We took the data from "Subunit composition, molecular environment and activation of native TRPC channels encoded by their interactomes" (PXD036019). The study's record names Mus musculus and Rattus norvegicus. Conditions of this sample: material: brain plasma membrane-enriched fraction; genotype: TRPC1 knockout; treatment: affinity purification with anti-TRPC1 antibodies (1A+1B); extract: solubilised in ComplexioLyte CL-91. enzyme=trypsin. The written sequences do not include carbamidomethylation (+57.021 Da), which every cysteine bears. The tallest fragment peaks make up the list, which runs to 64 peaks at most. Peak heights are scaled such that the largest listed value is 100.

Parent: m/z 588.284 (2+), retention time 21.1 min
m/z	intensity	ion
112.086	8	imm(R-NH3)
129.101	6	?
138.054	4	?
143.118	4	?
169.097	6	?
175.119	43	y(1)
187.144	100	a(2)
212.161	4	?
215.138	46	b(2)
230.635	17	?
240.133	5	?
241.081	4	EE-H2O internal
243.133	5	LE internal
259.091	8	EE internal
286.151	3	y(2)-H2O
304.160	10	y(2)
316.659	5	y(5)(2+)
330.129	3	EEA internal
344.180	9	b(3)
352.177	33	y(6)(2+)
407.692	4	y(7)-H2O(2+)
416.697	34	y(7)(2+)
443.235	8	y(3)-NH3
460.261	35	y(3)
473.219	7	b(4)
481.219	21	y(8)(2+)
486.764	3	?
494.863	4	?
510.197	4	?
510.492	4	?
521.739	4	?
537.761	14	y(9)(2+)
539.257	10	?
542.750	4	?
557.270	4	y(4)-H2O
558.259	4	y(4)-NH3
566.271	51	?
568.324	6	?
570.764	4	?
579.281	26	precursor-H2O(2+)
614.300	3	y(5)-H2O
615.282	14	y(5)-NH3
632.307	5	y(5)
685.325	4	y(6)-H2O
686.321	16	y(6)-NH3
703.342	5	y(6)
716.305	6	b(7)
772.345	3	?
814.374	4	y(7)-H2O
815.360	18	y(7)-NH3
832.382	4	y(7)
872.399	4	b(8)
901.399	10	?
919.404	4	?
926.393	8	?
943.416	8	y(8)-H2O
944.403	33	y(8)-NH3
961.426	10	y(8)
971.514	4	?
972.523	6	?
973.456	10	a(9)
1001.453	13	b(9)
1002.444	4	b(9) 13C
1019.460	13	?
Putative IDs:
- TLEEAGDRER (very strong)
PTMs: none
Elemental formula: C46H78N16O20
Calculated monoisotopic mass: 1174.5578 Da
Protein: AHNAK nucleoprotein 2 (Ahnak2, A0A7N9VR94)
Taxon: Mus musculus